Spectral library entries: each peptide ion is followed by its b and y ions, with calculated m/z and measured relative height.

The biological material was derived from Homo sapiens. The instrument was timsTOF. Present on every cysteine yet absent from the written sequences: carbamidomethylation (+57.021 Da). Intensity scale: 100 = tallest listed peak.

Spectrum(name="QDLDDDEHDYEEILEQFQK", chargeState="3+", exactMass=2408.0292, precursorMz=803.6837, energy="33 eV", peakList=[(244.09, 30, "b2"), (275.17, 21, "y2"), (357.18, 19, "b3"), (396.72, 36, "y6++"), (422.24, 12, "y3"), (453.26, 38, "y7++"), (472.20, 22, "b4"), (517.78, 6, "y8++"), (542.20, 20, "b9++"), (550.30, 34, "y4"), (582.30, 20, "y9++"), (587.23, 13, "b5"), (623.73, 10, "b10++"), (679.34, 100, "y5"), (688.25, 55, "b11++"), (702.26, 18, "b6"), (752.77, 25, "b12++"), (792.43, 76, "y6"), (809.31, 53, "b13++"), (831.30, 22, "b7"), (854.40, 36, "y13++"), (905.51, 24, "y7"), (911.91, 16, "y14++"), (930.38, 25, "b15++"), (968.36, 8, "b8"), (969.42, 28, "y15++"), (994.41, 19, "b16++"), (1026.94, 19, "y16++"), (1034.55, 21, "y8"), (1083.39, 9, "b9"), (1083.48, 25, "y17++"), (1131.97, 16, "b18++"), (1140.99, 24, "y18++"), (1163.59, 9, "y9"), (1375.49, 6, "b11"), (1504.53, 8, "b12")])

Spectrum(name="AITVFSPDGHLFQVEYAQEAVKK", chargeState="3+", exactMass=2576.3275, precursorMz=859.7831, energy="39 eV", peakList=[(286.18, 100, "b3"), (385.24, 80, "b4"), (445.31, 42, "y4"), (532.31, 24, "b5"), (533.28, 54, "y9++"), (619.34, 56, "b6"), (646.85, 35, "y11++"), (702.41, 30, "y6"), (707.36, 34, "b13++"), (773.45, 26, "y7"), (776.92, 29, "y13++"), (845.45, 88, "y14++"), (873.96, 38, "y15++"), (931.48, 11, "y16++"), (936.51, 26, "y8"), (938.47, 35, "b17++"), (980.00, 71, "y17++"), (1023.52, 46, "y18++"), (1025.51, 52, "b10"), (1065.56, 18, "y9"), (1097.05, 88, "y19++"), (1138.59, 25, "b11"), (1146.59, 45, "y20++"), (1164.63, 31, "y10"), (1197.11, 52, "y21++"), (1292.68, 14, "y11"), (1439.75, 18, "y12")])

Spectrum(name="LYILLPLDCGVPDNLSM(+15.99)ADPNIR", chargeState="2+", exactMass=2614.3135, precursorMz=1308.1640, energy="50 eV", peakList=[(390.24, 100, "b3"), (499.30, 47, "y4"), (503.32, 37, "b4"), (614.33, 55, "y5"), (616.41, 75, "b5"), (685.36, 42, "y6"), (713.46, 41, "b6"), (826.54, 46, "b7"), (832.40, 50, "y7"), (941.57, 27, "b8"), (1158.62, 30, "b10"), (1257.69, 47, "b11"), (1358.64, 85, "y12"), (1514.73, 25, "y14"), (1583.81, 23, "b14")])

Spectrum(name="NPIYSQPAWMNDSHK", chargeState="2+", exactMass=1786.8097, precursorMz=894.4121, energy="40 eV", peakList=[(325.19, 77, "b3"), (488.25, 70, "b4"), (575.28, 23, "b5"), (600.27, 97, "y5"), (703.34, 31, "b6"), (731.31, 100, "y6"), (871.43, 84, "b8"), (917.39, 65, "y7"), (1085.48, 47, "y9"), (1188.55, 27, "b10"), (1213.54, 22, "y10"), (1300.57, 30, "y11"), (1463.64, 23, "y12")])

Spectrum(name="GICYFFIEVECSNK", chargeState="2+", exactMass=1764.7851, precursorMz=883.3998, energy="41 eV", peakList=[(261.16, 29, "y2"), (331.14, 100, "b3"), (348.19, 48, "y3"), (494.21, 71, "b4"), (508.22, 20, "y4"), (637.26, 51, "y5"), (641.28, 18, "b5"), (736.33, 25, "y6"), (788.34, 15, "b6"), (865.37, 56, "y7"), (901.43, 27, "b7"), (978.46, 88, "y8"), (1030.47, 20, "b8"), (1125.52, 53, "y9"), (1129.54, 31, "b9"), (1258.58, 28, "b10"), (1272.59, 12, "y10"), (1435.66, 53, "y11"), (1595.69, 11, "y12")])

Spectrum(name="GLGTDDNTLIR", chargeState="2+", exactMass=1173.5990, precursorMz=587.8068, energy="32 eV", peakList=[(228.13, 8, "b3"), (288.20, 5, "y2"), (329.18, 5, "b4"), (401.29, 14, "y3"), (444.21, 4, "b5"), (502.33, 10, "y4"), (559.24, 4, "b6"), (616.38, 29, "y5"), (673.28, 4, "b7"), (731.40, 52, "y6"), (774.33, 4, "b8"), (846.43, 100, "y7"), (887.41, 3, "b9"), (947.48, 18, "y8"), (1000.49, 1, "b10"), (1004.50, 90, "y9"), (1117.58, 2, "y10")])